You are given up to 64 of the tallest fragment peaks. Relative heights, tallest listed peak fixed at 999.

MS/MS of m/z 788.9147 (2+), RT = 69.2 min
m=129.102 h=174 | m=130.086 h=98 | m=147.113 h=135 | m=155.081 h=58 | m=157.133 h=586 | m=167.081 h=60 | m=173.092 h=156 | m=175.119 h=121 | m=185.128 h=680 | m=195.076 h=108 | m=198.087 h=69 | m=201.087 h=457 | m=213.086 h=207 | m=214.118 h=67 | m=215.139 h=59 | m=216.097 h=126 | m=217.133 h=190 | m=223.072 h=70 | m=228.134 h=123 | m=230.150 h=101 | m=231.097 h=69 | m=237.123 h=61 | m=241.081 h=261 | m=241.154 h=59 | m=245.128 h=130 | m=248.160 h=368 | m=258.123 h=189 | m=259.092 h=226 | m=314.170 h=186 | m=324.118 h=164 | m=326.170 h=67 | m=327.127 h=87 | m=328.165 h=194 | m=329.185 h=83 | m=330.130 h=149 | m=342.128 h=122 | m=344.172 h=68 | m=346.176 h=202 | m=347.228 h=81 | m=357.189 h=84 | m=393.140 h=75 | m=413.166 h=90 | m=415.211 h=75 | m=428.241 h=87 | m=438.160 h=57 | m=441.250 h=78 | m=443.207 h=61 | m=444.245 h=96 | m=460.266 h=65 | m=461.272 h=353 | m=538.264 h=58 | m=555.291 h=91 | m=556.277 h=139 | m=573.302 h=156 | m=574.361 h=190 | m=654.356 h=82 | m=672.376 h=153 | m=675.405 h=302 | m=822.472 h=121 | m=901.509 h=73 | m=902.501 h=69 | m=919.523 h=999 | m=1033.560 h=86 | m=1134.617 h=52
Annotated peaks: y_8 (919.523), b_2 (185.128), a_2 (157.133), int. AE (201.087), y_2 (248.160), y_4 (461.272), y_6 (675.405), int. EE-H2O (241.081), int. EE (259.092), int. ET-H2O (213.086), int. PFT (346.176), int. PFT-H2O (328.165), y_5 (574.361), int. PF-CO (217.133), b_3 (314.170), y_1-H2O (129.102), int. AE-CO (173.092), int. PFTLN (573.302), int. PFTLNV (672.376), int. AEE (330.130), y_1 (147.113), int. PF (245.128), int. TN (216.097), int. LN (228.134), y_7 (822.472), y_2-H2O (230.150), y_1-NH3 (130.086), y_4-NH3 (444.245), y_9 (1033.560), y_3 (347.228), y_8-H2O (901.509), y_8-NH3 (902.501), int. TN-H2O (198.087), int. ET (231.097), int. NV (214.118), y_8^2 (460.266), int. TL (215.139), y_10 (1134.617)
Sequence: IAEETNPFTLNVTK
Estimated confidence: 99%
Lower-ranked matches: none found
PTMs: none
Precursor error: +0.3 ppm
Backbone bonds with an ion: 12 of 13
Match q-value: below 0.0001
Protein match: Putative phosphoesterase BG04_3039 (BG04_3039, A0A0B6APP0)
Protein positions: 58-71
Taxon: Priestia megaterium
Neutral mass: 1575.815 Da
Stretches of unproven order: I1-A2

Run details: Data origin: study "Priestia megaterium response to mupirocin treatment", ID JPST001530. Source species: Priestia megaterium NBRC 15308 = ATCC 14581. Sample details: strain: NBRC 15308 (ATCC 14581). Digestion of the proteins employed trypsin. Spectra were acquired on Q Exactive.